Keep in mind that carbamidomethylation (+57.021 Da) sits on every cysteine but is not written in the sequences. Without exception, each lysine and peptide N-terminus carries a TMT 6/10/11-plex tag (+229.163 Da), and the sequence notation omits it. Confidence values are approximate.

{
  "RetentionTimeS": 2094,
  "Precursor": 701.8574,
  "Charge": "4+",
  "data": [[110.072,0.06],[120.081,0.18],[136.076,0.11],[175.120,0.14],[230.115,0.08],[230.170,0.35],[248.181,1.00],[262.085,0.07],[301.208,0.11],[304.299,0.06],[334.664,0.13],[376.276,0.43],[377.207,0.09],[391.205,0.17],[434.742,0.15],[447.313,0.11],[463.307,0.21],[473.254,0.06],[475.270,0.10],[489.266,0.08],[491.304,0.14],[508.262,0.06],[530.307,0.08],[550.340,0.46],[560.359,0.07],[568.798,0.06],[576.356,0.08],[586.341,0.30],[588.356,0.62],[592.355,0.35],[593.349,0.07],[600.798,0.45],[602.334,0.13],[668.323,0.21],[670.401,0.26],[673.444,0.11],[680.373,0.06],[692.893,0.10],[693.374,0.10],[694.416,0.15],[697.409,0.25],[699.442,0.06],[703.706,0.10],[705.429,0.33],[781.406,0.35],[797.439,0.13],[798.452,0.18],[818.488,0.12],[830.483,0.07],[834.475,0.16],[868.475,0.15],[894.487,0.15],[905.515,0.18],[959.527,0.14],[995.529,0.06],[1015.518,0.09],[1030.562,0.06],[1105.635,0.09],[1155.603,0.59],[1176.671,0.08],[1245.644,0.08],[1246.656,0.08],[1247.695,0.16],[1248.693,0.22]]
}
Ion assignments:
110.072  immonium H
120.081  immonium F
136.076  immonium Y
230.170  whole tag
334.664  b4++
376.276  y1+
391.205  b5++
463.307  y2+
489.266  b7-H2O++
550.340  y3+
668.323  b4+
697.409  y4+
781.406  b5+
798.452  y5+
894.487  b6+
995.529  b7+
Candidate sequences:
1) HGDEIITSTTSNYETQTFSSK (confidence 0.90)
Theoretical neutral mass: 2803.3918 Da
Intensity explained: 30%
Backbone bonds with an ion: 9 of 20
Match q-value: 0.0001
Source protein: Pre-mRNA-processing-splicing factor 8 (Prpf8, G3V6H2)
Organism: Rattus norvegicus
Precursor neutral mass: 2803.400 Da
Apparently also in the isolation window: QDLPNAM(ox)NAAEITDK/3 at m/z 702.37, with b2+ 473.254, y2+ 491.304, b3+ 586.341, y3+ 592.355, b5+ 797.439, y5+ 834.475, b6+ 868.475, y6+ 905.515

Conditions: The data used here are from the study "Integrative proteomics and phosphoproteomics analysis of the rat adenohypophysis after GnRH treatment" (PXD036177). The sample is from Rattus norvegicus. Digestion enzyme: trypsin. MS2 spectra: HCD, acquired on Q Exactive HF.